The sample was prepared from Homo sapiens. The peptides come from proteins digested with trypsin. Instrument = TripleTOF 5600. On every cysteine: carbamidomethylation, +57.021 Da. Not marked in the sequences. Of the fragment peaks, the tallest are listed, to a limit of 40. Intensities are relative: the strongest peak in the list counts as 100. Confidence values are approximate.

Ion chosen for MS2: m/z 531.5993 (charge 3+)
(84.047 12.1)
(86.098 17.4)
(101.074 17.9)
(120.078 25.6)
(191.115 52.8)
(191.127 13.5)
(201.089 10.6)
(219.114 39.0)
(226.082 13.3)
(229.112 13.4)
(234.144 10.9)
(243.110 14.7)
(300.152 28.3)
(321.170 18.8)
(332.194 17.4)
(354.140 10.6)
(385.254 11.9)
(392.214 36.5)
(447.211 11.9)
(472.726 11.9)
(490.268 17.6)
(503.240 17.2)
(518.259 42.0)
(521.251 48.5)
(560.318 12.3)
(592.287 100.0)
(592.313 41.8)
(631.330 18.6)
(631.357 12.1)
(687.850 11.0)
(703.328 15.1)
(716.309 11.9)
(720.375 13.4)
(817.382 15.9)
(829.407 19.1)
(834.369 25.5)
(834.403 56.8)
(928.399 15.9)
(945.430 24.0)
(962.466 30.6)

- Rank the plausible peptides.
  AFLDALQNQAEASSK
Probability correct: 0.99

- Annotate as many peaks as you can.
  - 234.144: y_2
- 392.214: y_4
- 521.251: y_5
- 592.287: y_6
- 834.403: y_8
- 962.466: y_9
- 687.850: y_13++
- 219.114: b_2
- 332.194: b_3
- 518.259: b_5
- 631.357: b_6
- 503.240: y_5-H2O
- 703.328: y_7-NH3
- 817.382: y_8-NH3
- 945.430: y_9-NH3
- 472.726: y_9-H2O++
- 191.115: a_2
- 490.268: a_5
- 201.089: int AE
- 243.110: int QN
- 86.098: immonium L/I
- 120.078: immonium F

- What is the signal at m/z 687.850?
  The ion y_13++ accounts for m/z 687.850: the last 13 residues (LDALQNQAEASSK), charge 2+.

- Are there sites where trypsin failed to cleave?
  Count: 0.